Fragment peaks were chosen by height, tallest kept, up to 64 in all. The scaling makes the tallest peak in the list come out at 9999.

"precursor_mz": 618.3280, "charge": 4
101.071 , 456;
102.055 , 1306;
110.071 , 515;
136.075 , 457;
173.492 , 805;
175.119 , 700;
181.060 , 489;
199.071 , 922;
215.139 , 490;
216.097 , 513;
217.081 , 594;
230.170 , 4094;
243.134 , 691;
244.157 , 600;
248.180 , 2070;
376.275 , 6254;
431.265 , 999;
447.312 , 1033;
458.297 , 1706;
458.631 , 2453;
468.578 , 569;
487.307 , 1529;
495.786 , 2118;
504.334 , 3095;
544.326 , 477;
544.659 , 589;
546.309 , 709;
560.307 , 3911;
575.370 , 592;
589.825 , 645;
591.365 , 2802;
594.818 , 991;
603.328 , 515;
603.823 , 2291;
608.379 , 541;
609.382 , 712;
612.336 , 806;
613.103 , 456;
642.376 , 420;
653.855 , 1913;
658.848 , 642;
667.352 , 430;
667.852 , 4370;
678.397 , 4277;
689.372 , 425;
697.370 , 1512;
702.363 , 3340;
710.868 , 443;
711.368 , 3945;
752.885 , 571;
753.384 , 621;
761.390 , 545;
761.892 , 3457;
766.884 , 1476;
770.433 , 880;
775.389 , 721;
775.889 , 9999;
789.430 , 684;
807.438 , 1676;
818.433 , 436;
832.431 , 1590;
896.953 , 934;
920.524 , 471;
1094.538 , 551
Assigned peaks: imm(Q) (101.071); imm(E) (102.055); imm(Y) (136.075); internal ES-H2O (199.071); internal EL-CO (215.139); internal SQ (216.097); internal ES (217.081); whole tag (230.170); internal EL (243.134); y2-NH3++ (244.157); y1 (376.275); b3++ (431.265); y2-NH3 (487.307); b4++ (495.786); y2 (504.334); b5++ (560.307); y3 (591.365); b6-H2O++ (594.818); b6++ (603.823); b7-H2O++ (658.848); b7++ (667.852); y4 (678.397); b8-H2O++ (702.363); b8++ (711.368); b9-H2O++ (766.884); b9++ (775.889); y5-H2O (789.430); y5 (807.438); b10++ (832.431); b11++ (896.953); y6 (920.524)
Likeliest peptide: (+229.16)-Q(-17.03)K(+229.16)YEESQSELESSQK(+229.16)
Est. probability: 70%
Observed mass: 2469.283 Da

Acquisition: In terms of species, the sample is from Sus scrofa domesticus. Recorded for this sample: strain: Large White; material: myocardial tissue. For digestion, trypsin was used. Fragment spectra were generated by HCD and measured on Orbitrap Fusion.